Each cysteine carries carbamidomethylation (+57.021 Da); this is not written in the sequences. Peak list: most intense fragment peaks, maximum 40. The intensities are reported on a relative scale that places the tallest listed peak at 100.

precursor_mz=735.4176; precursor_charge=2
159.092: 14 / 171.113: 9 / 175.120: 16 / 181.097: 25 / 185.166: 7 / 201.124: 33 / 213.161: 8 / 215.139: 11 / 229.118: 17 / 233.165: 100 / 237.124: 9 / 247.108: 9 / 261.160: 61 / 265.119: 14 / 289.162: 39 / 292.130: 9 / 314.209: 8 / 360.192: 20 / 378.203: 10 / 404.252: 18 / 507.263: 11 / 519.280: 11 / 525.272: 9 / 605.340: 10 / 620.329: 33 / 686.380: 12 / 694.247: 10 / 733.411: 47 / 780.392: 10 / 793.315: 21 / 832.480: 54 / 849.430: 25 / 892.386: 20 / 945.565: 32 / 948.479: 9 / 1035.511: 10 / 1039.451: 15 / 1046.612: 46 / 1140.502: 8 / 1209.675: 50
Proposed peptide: FLYTLVITDKEK
Confidence: 0.99
Modified residues: none | Molecular formula: C70H112N14O20 | Matched intensity: 66% | Bond coverage: 8 of 11 | Source protein: Large ribosomal subunit protein eL38 (RpL38, Q5UAP8) | Position in protein: 41-52 | Taxon: Bombyx mori | Precursor neutral mass: 1468.821 Da
Peak assignments: 185.166 (LV-CO internal), 213.161 (LV internal), 215.139 (TL internal), 233.165 (a2+), 237.124 (YT-CO internal), 247.108 (YT-H2O internal), 261.160 (b2+), 265.119 (YT internal), 314.209 (TLV internal), 360.192 (LYT-H2O internal), 378.203 (LYT internal), 404.252 (y3+), 507.263 (b4-H2O+), 519.280 (y4+), 525.272 (b4+), 605.340 (y10++), 620.329 (y5+), 733.411 (y6+), 832.480 (y7+), 945.565 (y8+), 1046.612 (y9+), 1209.675 (y10+)

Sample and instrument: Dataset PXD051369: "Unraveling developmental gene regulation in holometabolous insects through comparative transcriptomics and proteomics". Species sampled: Bombyx mori. The sample: material: whole animal; time: egg, freshly laid (white); stage: egg. Cleaved with trypsin. Tandem mass spectra were obtained on Orbitrap Exploris 480 by means of HCD fragmentation.